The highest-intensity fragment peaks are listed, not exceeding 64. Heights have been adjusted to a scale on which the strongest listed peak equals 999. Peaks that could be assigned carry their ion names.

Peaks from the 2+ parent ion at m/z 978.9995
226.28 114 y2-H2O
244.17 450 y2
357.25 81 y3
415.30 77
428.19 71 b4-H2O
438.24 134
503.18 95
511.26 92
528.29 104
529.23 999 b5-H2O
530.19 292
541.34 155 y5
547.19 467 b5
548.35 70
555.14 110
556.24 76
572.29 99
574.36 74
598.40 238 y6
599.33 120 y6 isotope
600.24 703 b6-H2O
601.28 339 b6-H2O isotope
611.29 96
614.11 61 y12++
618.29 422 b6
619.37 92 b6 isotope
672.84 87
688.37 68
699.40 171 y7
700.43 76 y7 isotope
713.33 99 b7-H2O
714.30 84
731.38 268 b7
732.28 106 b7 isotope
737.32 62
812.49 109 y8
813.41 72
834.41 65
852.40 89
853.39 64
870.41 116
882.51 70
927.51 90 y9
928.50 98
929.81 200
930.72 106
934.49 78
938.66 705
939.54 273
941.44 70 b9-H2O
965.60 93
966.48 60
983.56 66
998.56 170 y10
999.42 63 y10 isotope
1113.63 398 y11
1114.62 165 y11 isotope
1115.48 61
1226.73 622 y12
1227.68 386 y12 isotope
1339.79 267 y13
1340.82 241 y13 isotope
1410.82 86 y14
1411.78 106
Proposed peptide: (pyro)-QGYNTAILDADITGPSIPK (confidence 0.99)
Mods: cyclisation to pyroglutamate on the N-terminus
Chemical formula: C87H137N21O30
Calculated monoisotopic mass: 1955.9840 Da
Matched intensity: 66%
Cleavages seen: 12 of 18
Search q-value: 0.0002
Precursor neutral mass: 1955.984 Da

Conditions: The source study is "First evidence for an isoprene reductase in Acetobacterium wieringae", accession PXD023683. Sample conditions: organism: enrichment culture (Acetobacterium wieringae and Comamonas sp.); material: cells; medium: H2/bicarbonate minimal medium; treatment: no isoprene; time: 10 days. The peptides result from digestion with trypsin. How were the spectra acquired? On Orbitrap Fusion Lumos, using HCD. MS2 resolution: low (0.5 m/z tolerance).